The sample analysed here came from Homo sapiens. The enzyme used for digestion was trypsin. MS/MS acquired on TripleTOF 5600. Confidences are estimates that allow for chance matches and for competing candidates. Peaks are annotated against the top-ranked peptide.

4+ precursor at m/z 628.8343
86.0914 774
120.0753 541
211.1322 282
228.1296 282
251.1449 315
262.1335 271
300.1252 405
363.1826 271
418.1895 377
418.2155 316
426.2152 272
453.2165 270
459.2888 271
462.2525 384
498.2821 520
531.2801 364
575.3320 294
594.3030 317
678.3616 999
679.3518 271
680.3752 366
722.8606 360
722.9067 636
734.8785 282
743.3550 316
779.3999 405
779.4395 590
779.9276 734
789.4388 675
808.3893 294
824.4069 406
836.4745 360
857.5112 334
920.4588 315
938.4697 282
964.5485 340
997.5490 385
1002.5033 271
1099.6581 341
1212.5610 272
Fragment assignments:
mz,ion
459.2888,y4
857.5112,y7 +IER
1099.6581,y9 +EI
779.4395,y13++
964.5485,y17++
300.1252,b3 +NGQ
743.3550,b7
824.4069,b8-H2O
938.4697,b9-NH3
Best match: NGQWVGTVLLNAC(+57.02)EIIERPSKK, high, 90%
Chemical formula: C110H182N32O33S | Mass error: -7.4 ppm | Bond coverage: 7 of 21 | Species: Homo sapiens | Measured neutral mass: 2511.308 Da